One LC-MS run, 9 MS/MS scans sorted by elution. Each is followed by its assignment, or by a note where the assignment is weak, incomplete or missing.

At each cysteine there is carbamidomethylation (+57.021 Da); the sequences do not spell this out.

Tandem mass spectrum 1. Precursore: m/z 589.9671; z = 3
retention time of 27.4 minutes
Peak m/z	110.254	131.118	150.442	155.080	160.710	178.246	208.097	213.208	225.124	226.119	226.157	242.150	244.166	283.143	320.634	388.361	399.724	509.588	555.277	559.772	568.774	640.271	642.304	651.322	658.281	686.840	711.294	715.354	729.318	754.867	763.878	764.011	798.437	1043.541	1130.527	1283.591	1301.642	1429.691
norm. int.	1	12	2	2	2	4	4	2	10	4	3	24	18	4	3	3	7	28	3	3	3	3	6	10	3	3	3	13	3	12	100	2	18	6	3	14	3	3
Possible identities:
1. LQPGAGGGSSSAPAKEEPK [90%]
Precursor error: -0.2 ppm; Protein match: Dihydrolipoyllysine-residue succinyltransferase component of 2-oxoglutarate dehydrogenase complex, mitochondrial (dlst-1, O45148); Measured neutral mass: 1766.879 Da
Annotation:
y2	244.166
y7	798.437
y7++	399.724
y10	1043.541
y14	1301.642
y14++	651.322
y15++	686.840
y16	1429.691
y16++	715.354
y17++	763.878
y17+++	509.588
b2	242.150
y2-H2O	226.157
y17-H2O++	754.867
b2-NH3	225.124
int. PG	155.080
int. QP	226.119
int. QPG	283.143
int. PAKEE	555.277

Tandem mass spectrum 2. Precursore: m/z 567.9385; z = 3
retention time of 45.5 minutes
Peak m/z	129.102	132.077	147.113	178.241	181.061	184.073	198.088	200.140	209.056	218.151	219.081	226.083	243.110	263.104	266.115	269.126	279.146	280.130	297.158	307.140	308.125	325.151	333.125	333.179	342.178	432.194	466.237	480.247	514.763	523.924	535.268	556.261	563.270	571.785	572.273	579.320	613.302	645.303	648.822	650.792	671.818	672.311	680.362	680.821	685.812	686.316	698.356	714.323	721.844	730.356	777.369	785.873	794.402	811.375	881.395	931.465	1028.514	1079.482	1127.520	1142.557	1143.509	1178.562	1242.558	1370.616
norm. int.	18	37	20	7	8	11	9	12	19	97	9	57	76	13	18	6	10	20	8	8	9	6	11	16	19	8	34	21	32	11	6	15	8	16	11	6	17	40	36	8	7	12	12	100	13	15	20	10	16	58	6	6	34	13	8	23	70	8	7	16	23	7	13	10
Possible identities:
1. NQVAM[Oxidation]NPHNTVFDAK [99%]
Precursor error: -0.2 ppm; Protein match: Heat shock protein hsp-1 (hsp-1, P09446); Measured neutral mass: 1700.794 Da
Annotation:
y1	147.113
y2	218.151
y3	333.179
y4	480.247
y5	579.320
y6	680.362
y7	794.402
y8	931.465
y8++	466.237
y9	1028.514
y9++	514.763
y10	1142.557
y10++	571.785
y11++	645.303
y12++	680.821
y13++	730.356
b2	243.110
b3	342.178
y1-H2O	129.102
y2-H2O	200.140
y10-NH3++	563.270
y11-CH4SO++	613.302
y12-CH4SO++	648.822
y12-H2O++	671.818
y12-NH3++	672.311
y13-CH4SO++	698.356
y13-NH3++	721.844
y14-NH3++	785.873
b2-NH3	226.083
b3-NH3	325.151
int. AM[Oxidation]	219.081
int. FD	263.104
int. AM[Oxidation]N	333.125
int. VAM[Oxidation]N	432.194

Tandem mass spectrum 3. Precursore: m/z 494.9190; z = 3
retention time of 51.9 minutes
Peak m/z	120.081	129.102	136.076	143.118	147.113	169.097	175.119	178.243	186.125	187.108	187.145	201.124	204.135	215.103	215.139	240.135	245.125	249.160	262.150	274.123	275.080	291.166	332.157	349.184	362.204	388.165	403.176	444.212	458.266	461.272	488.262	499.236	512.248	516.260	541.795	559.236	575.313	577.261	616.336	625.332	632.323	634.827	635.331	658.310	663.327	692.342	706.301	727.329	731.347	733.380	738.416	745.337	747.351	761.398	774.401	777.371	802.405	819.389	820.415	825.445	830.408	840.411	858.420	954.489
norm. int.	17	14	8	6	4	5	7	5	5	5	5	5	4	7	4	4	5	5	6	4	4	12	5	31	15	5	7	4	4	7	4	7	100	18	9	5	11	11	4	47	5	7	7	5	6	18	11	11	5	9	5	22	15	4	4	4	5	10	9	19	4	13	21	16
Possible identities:
1. KNCLFSGTNVASGK [99%]
Precursor error: +3.7 ppm; Protein match: Calcium-transporting ATPase (sca-1, G5EEK8); Measured neutral mass: 1481.735 Da
Annotation:
y1	147.113
y2	204.135
y3	291.166
y4	362.204
y5	461.272
y6	575.313
y8	733.380
y9	820.415
b3	403.176
b4	516.260
b5	663.327
y1-H2O	129.102
y2-H2O	186.125
y2-NH3	187.108
y9-H2O	802.405
b4-NH3	499.236
a4	488.262
a5	635.331
int. NCL	388.165
imm F	120.081

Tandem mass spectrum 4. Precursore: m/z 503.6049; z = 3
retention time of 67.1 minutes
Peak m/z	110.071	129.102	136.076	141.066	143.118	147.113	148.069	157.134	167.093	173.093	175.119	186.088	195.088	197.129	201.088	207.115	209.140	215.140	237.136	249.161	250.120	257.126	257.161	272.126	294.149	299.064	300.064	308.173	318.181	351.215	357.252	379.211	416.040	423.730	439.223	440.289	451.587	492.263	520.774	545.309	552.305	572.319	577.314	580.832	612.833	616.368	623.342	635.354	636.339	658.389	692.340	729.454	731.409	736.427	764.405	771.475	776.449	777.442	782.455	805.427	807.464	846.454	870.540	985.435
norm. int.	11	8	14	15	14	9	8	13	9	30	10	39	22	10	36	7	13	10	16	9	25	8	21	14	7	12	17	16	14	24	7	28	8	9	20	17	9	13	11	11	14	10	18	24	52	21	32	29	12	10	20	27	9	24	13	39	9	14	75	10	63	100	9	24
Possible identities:
1. GGAVAIGHPLGM[Oxidation]SGLR [90%]
Precursor error: -0.0 ppm; Protein match: Acetyl-CoA C-acetyltransferase (CELE_T02G5.7, Q22101); Measured neutral mass: 1507.793 Da
Annotation:
y1	175.119
y8	846.454
y8++	423.730
y9++	492.263
y10++	520.774
y11++	577.314
y12++	612.833
b3	186.088
y6-CH4SO	572.319
y8-CH4SO	782.455
y12-CH4SO++	580.832
int. IGH	308.173
int. AIGH	379.211
imm H	110.071

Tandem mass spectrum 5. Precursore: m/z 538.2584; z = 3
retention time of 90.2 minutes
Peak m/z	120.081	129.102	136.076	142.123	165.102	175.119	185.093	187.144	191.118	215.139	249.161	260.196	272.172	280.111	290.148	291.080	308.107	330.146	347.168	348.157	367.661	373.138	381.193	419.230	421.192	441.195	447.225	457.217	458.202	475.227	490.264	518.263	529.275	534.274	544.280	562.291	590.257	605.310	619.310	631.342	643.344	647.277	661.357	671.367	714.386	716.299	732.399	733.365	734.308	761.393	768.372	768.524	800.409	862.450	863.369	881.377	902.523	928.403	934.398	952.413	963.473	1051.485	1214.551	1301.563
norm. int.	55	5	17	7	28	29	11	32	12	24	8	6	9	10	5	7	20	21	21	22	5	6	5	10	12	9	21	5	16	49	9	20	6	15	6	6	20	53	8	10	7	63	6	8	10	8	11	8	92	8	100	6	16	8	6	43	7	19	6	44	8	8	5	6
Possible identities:
1. ITPSYVAFSGDQGDR [99%]
Precursor error: +0.3 ppm; Protein match: Heat shock 70 kDa protein C (hsp-3, P27420); Measured neutral mass: 1611.753 Da
Annotation:
y1	175.119
y2	290.148
y3	347.168
y4	475.227
y5	590.257
y6	647.277
y7	734.308
y7++	367.661
y8	881.377
y8++	441.195
y9	952.413
y10	1051.485
y11	1214.551
y12	1301.563
b2	215.139
b5	562.291
b6	661.357
b7	732.399
y3-NH3	330.146
y4-H2O	457.217
y4-NH3	458.202
y7-H2O	716.299
y8-H2O	863.369
y9-H2O	934.398
b5-H2O	544.280
b6-H2O	643.344
b7-H2O	714.386
a2	187.144
int. PS	185.093
int. PSY	348.157
int. PSYV	447.225
int. PSYVA	518.263
imm F	120.081
imm Y	136.076

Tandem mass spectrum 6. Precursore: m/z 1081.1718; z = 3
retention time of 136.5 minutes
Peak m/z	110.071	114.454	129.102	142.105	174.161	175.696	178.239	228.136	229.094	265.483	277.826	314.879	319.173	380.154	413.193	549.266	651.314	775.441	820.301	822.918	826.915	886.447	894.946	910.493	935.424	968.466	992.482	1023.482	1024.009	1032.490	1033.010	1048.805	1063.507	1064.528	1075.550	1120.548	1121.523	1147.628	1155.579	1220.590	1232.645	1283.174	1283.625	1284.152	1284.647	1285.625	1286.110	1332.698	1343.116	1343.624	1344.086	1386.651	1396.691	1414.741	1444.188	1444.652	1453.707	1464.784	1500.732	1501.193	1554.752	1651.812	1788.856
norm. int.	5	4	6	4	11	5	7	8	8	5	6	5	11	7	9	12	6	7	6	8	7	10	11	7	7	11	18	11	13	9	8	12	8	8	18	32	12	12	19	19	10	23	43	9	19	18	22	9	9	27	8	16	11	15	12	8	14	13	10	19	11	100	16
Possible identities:
1. AGINNSDMEFVQFHPTGIYGAGCLITEGSR [99%]
Precursor error: -1.0 ppm; Protein match: Succinate dehydrogenase [ubiquinone] flavoprotein subunit, mitochondrial (sdha-1, Q09508); Measured neutral mass: 3240.494 Da
Annotation:
y3	319.173
y5	549.266
y7	775.441
y9	992.482
y10	1063.507
y11	1120.548
y12	1283.625
y13	1396.691
y14	1453.707
y15	1554.752
y16	1651.812
y17	1788.856
y17++	894.946
y18++	968.466
y19++	1032.490
y21++	1155.579
y23++	1285.625
y24++	1343.116
y25++	1386.651
y19-H2O++	1023.482
y19-NH3++	1024.009
int. IN	228.136
int. NN	229.094
int. QFH	413.193
imm H	110.071
y24++ isotope	1343.624

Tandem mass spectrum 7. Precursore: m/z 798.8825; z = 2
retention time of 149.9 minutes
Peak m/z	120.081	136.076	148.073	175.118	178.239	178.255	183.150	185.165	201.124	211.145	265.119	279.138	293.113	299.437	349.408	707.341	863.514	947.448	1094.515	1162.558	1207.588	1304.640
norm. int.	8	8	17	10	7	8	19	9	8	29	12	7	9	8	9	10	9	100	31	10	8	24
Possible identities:
1. YEPLFPYFAYMR [90%]
Precursor error: +1.4 ppm; Protein match: Isoleucine--tRNA ligase, cytoplasmic (iars-1, Q21926); Measured neutral mass: 1595.750 Da
Annotation:
y1	175.118
y7	947.448
y8	1094.515
y9	1207.588
y10	1304.640
b2	293.113
a2	265.119
int. PL-CO	183.150
int. PL	211.145
imm F	120.081
imm Y	136.076

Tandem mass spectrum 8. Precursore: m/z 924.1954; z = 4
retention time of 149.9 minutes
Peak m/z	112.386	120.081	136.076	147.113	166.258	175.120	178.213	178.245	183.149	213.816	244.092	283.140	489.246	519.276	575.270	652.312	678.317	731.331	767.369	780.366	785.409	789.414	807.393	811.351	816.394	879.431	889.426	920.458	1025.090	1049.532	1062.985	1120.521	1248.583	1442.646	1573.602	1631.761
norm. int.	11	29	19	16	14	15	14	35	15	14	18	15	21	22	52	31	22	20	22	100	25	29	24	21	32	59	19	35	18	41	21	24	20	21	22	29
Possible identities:
1. TTDFVELTNPATNEVIAM[Oxidation]VPNATQAEMQAAVDSAK [60%]
Measured neutral mass: 3692.752 Da
Annotation:
y1	147.113
y5	519.276
y8	789.414
y9	920.458
y11	1120.521
y12	1248.583
y16	1631.761
y16++	816.394
y16-H2O++	807.393
b8-H2O	889.426
int. NPA	283.140
imm F	120.081

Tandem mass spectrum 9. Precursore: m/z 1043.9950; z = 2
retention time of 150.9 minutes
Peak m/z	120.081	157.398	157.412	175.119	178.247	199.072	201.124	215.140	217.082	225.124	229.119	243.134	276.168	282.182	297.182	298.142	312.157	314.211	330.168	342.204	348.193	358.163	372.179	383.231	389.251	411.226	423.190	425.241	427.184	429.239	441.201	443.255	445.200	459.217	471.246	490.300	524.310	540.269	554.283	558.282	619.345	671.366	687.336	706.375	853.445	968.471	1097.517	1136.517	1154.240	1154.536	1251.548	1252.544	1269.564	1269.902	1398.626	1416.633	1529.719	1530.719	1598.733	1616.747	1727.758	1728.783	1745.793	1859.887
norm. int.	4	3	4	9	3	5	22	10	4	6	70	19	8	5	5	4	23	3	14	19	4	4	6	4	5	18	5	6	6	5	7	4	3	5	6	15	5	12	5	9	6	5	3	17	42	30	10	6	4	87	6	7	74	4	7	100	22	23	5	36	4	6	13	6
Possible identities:
1. VEIESLFDGEDFSETLTR [99%]
Precursor error: +0.6 ppm; Protein match: Heat shock 70 kDa protein C (hsp-3, P27420); Measured neutral mass: 2085.975 Da
Annotation:
y1	175.119
y2	276.168
y3	389.251
y4	490.300
y5	619.345
y6	706.375
y7	853.445
y8	968.471
y9	1097.517
y10	1154.536
y11	1269.564
y12	1416.633
y13	1529.719
y14	1616.747
y15	1745.793
b2	229.119
b3	342.204
b4	471.246
b5	558.282
b6	671.366
y10-H2O	1136.517
y11-H2O	1251.548
y11-NH3	1252.544
y12-H2O	1398.626
y14-H2O	1598.733
b5-H2O	540.269
a2	201.124
a3	314.211
int. ES-H2O	199.072
int. TL	215.140
int. ES	217.082
int. EI-H2O	225.124
int. EI	243.134
int. IES-H2O	312.157
int. IES	330.168
int. SLF	348.193
int. EIE	372.179
imm F	120.081
y13 isotope	1530.719

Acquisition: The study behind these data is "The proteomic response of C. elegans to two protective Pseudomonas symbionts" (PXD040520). Species sampled: Caenorhabditis elegans. Cleavage enzyme: trypsin. The peptide ions were fragmented by HCD; the mass spectrometer was Orbitrap Fusion Lumos.